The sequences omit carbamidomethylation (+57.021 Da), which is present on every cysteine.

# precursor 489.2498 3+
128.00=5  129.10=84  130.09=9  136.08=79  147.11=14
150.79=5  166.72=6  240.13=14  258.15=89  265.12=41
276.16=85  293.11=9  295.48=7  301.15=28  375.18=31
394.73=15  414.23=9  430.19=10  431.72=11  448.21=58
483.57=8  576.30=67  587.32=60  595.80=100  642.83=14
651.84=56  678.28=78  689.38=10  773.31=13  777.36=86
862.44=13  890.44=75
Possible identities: {"YEGRGDVIKGDEK": "99%"}
Mods: none | Calculated monoisotopic mass: 1464.7209 Da | Order not fixed by the main ion series: G3-D6, G10-D11
Annotated peaks: {"y1-H2O": 129.10, "y1-NH3": 130.09, "immonium Y": 136.08, "y1": 147.11, "y2-H2O": 258.15, "a2": 265.12, "y2": 276.16, "b2": 293.11, "KGD internal": 301.15, "y7^2": 394.73, "IKGD internal": 414.23, "y4-H2O": 430.19, "y4": 448.21, "p-NH3^3": 483.57, "y5": 576.30, "y11^2": 587.32, "b11^2": 595.80, "y12-H2O^2": 642.83, "y12^2": 651.84, "b6": 678.28, "y6": 689.38, "b7": 777.36, "a8": 862.44, "b8": 890.44}

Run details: The protease used was trypsin. How were the spectra acquired? On Q Exactive, using HCD.